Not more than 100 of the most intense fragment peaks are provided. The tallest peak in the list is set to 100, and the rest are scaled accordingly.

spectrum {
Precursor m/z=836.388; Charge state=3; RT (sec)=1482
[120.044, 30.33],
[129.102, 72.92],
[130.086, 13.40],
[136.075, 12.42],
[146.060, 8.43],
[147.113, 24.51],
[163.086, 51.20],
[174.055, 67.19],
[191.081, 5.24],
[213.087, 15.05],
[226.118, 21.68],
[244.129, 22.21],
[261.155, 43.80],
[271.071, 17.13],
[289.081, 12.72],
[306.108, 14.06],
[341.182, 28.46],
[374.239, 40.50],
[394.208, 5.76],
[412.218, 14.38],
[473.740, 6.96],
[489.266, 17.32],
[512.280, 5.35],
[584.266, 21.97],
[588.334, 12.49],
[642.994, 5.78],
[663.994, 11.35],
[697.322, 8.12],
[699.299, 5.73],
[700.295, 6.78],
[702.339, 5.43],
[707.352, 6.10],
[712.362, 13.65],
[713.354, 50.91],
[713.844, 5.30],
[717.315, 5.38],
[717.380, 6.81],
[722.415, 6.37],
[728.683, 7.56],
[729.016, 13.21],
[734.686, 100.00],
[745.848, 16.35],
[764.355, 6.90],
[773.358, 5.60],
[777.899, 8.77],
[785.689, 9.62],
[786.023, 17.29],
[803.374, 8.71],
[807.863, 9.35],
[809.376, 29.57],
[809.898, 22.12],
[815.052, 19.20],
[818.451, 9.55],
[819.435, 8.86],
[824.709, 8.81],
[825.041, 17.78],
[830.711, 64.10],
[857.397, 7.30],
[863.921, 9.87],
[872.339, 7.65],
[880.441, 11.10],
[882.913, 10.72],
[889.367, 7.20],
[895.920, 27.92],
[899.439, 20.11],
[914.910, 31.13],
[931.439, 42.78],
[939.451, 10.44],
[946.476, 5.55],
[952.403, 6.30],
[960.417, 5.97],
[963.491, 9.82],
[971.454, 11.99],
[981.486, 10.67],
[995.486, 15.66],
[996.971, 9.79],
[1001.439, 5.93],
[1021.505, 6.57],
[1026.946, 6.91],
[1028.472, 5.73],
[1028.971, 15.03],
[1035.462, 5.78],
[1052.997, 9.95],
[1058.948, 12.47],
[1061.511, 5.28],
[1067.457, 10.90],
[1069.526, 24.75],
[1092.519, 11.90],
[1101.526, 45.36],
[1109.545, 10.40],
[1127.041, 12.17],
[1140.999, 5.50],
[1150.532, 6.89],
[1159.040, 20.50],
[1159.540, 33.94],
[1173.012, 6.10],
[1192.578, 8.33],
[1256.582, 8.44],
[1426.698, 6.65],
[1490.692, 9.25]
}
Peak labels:
y19+++	734.686
y1-H2O	129.102
precursor-NH3+++	830.711
a1	163.086
y19++	1101.526
y2	261.155
y16++	931.439
y3	374.239
y20++ isotope	1159.540
internal PDK	341.182
y15++	895.920
y19-CH4SO++	1069.526
y1	147.113
y2-NH3	244.129
y13++	809.898
internal PDKAGD	584.266
y20++	1159.040
y16-CH4SO++	899.439
precursor-CH4SO+++	815.052
y4	489.266
y12++	745.848
y17++	995.486
internal DP	213.087
internal PDKA	412.218
b2	306.108
y1-NH3	130.086
y5	588.334
b18-NH3++	1058.948
Y immonium	136.075
y20-CH4SO++	1127.041
y9-NH3	1092.519
y7	880.441
b18++	1067.457
y8	981.486
y9	1109.545
y18++	1052.997
y15-CH4SO++	863.921
y17-CH4SO++	963.491
y12	1490.692
y13-CH4SO++	777.899
y10	1256.582
y10-CH4SO	1192.578
y11++	697.322
b8-NH3	872.339
b8	889.367
y20-NH3++	1150.532
y6	717.380
b6-NH3	700.295
y12-CH4SO	1426.698
b16++	960.417
b17-NH3++	1001.439
y18+++	702.339
b6	717.315
Proposed sequence: W(+3.99)DPDKAGDKPHM(+15.99)QTYEVDLNK
Reliability: 0.90
Calculated monoisotopic mass: 2506.1435 Da; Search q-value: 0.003; Species: Homo sapiens

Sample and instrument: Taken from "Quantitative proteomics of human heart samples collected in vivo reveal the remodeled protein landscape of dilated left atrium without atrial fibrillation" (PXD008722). Sample origin: Homo sapiens. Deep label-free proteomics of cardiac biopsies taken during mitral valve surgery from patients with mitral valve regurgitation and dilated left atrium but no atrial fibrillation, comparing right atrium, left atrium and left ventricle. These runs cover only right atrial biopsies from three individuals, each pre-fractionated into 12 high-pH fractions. enzyme=trypsin. The spectra come from Q Exactive, and fragmentation was by HCD.